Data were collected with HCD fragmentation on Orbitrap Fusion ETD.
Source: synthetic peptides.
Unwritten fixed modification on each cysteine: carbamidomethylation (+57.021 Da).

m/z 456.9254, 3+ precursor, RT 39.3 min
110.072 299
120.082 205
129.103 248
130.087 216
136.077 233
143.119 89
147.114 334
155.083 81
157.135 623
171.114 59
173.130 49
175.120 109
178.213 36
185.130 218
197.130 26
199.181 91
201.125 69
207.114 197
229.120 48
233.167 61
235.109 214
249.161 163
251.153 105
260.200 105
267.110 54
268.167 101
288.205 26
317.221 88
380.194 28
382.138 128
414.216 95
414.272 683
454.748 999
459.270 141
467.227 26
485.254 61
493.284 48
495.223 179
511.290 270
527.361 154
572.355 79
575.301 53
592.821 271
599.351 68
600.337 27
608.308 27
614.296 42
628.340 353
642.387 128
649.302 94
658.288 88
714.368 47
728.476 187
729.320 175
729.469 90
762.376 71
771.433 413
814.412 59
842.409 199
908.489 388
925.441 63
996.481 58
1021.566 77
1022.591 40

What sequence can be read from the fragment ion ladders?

Converting the precursor at m/z 456.9254 (3+) to neutral mass gives 1367.754 Da.

Here is the y series, read from the C-terminus and starting from water plus a proton (19.018):
y1 147.114: +128.096 = K
y2 260.200: +113.086 = L/I
y3 317.221: +57.021 = G
y4 414.272: +97.051 = P
y5 527.361: +113.089 = L/I
y6 642.387: +115.026 = D
y7 771.433: +129.046 = E
y8 908.489: +137.056 = H
y9 1021.566: +113.077 = L/I
Spacing between the final y ion and MH+: 347.20 = a gap that this step does not resolve

b ions, from the N-terminus, starting at a proton (1.007):
b2 185.130: +184.123 = a gap that fits A + L/I (order open)
b 842.409: +657.279 = a gap that this step does not resolve

From b 185.130, y 1021.566 and the neutral mass: 163.07 = Y

Sequence with mass gaps: {184.123}YLHEDLPGLK. Each L may be isoleucine.

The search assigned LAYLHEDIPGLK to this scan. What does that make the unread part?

LA accounts for the 184.123 gap (calc. 184.121).
Its calculated mass is 1367.745 Da, and the precursor gives 1367.754.

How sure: very high, 99%
Peak labels: 110.072 [Imm-H], 129.103 [y1-H2O], 130.087 [y1-NH3], 136.077 [Imm-Y], 143.119 [internal GL-CO], 147.114 [y1], 155.083 [internal PG], 157.135 [a2], 171.114 [internal GL], 185.130 [b2], 201.125 [internal DI-CO], 207.114 [internal AY-CO], 229.120 [internal DI], 235.109 [internal AY], 251.153 [internal LH], 260.200 [y2], 267.110 [internal HE], 268.167 [internal IPG], 317.221 [y3], 380.194 [internal LHE], 382.138 [internal HED], 414.216 [internal YLH], 414.272 [y4], 454.748 [y8(2+)], 485.254 [internal AYLH], 495.223 [internal LHED], 511.290 [y9(2+)], 527.361 [y5], 592.821 [y10(2+)], 628.340 [y11(2+)], 642.387 [y6], 771.433 [y7], 814.412 [a7], 842.409 [b7], 908.489 [y8], 1021.566 [y9]